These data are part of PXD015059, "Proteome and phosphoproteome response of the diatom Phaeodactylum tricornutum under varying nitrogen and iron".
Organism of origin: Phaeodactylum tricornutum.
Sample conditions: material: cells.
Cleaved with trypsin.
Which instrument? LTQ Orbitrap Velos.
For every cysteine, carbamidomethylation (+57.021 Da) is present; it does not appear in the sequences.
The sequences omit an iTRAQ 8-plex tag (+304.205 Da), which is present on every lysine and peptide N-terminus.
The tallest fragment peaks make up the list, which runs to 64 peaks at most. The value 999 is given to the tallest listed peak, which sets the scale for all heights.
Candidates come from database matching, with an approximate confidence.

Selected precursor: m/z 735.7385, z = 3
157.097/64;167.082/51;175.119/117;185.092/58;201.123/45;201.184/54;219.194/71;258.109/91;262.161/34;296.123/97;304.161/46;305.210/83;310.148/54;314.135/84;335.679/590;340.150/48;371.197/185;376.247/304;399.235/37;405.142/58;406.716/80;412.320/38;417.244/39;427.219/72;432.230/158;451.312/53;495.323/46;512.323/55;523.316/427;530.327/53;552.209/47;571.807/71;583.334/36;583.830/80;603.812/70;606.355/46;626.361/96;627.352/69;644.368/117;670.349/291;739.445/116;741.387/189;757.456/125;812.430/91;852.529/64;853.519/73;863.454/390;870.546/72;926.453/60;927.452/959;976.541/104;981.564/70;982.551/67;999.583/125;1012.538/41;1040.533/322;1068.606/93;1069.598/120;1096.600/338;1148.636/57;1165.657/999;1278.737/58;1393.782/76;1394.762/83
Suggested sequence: AFM(ox)AADLPS(-h2o)ELINLLER [fairly high, 90%]
Calculated monoisotopic mass: 2204.1818 Da
Intensity explained: 71%
From protein: Clathrin heavy chain (CHC, B7G4Y3)
Residues whose order the peaks leave open: none
Peak annotations:
1165.657 → y10
927.452 → b6
523.316 → b2
863.454 → b6-CH4SO
1040.533 → b7
376.247 → b1
670.349 → b3
741.387 → b4
757.456 → y6
999.583 → y8
175.119 → y1
644.368 → y5
739.445 → y6-H2O
976.541 → b7-CH4SO
296.123 → internal PS(-h2o)E
626.361 → y5-H2O
1068.606 → y9
812.430 → b5
258.109 → internal AAD
305.210 → cleaved tag
1393.782 → y12
853.519 → y7-NH3
870.546 → y7
981.564 → y8-H2O
627.352 → y5-NH3
982.551 → y8-NH3
852.529 → y7-H2O
405.142 → internal M(ox)AAD
1278.737 → y11
1148.636 → y10-NH3
512.323 → y4-H2O
530.327 → y4
167.082 → internal PS(-h2o)
495.323 → a2
304.161 → y2
606.355 → b3-CH4SO
1012.538 → a7
417.244 → y3
399.235 → y3-H2O
583.334 → y10++